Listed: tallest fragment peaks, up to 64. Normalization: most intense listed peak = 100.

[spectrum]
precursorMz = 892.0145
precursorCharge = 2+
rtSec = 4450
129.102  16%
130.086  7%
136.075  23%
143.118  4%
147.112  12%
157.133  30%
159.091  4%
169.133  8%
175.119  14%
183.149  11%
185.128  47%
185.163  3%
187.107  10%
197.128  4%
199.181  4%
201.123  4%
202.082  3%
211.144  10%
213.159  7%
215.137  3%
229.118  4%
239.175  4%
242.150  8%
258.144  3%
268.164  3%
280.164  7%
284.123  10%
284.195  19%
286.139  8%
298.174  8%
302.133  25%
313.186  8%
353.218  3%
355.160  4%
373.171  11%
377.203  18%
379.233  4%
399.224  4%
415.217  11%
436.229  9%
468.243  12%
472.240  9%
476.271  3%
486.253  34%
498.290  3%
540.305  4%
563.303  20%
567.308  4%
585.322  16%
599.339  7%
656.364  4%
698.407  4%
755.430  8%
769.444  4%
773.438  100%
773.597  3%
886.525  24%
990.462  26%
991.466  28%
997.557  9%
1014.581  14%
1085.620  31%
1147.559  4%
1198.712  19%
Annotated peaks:
* 129.102 = y1-18
* 130.086 = y1-17
* 147.112 = y1
* 157.133 = a2
* 183.149 = int(IP-28)
* 185.128 = b2
* 185.163 = int(IV-28)
* 187.107 = int(VS)
* 201.123 = int(LS)
* 211.144 = int(IP)
* 213.159 = int(IV)
* 242.150 = int(QI)
* 258.144 = y2-18
* 280.164 = int(PLS-18)
* 284.123 = int(VSD-18)
* 284.195 = b3
* 298.174 = int(PLS)
* 302.133 = int(VSD)
* 313.186 = int(LAQ)
* 353.218 = b4-18
* 377.203 = y3
* 399.224 = int(DVLA)
* 415.217 = int(IVSD)
* 468.243 = b5-18
* 476.271 = y4
* 486.253 = b5
* 498.290 = int(PLSVT)
* 563.303 = y5
* 567.308 = b6-18
* 585.322 = b6
* 698.407 = b7
* 755.430 = y7-18
* 769.444 = b8
* 773.438 = y7
* 886.525 = y8
* 997.557 = y9-17
* 1014.581 = y9
* 1085.620 = y10
* 1198.712 = y11
Best candidate: AIVSDVLAQIPLSVTEK (prob. 99%)
Formula: C80H139N19O26
Matched intensity: 75%
Protein match: Uncharacterized protein (PTTT1_LOCUS7957, A0A8J9X198)
Organism: Phaeodactylum tricornutum
Observed mass: 1782.014 Da

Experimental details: Species of origin: Phaeodactylum tricornutum. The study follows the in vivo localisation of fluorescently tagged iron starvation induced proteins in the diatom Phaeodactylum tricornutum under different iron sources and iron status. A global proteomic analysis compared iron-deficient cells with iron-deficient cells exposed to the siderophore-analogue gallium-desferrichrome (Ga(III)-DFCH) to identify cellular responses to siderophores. Conditions of this sample: material: cells. Cleaved with trypsin. Data acquired on Q Exactive Plus.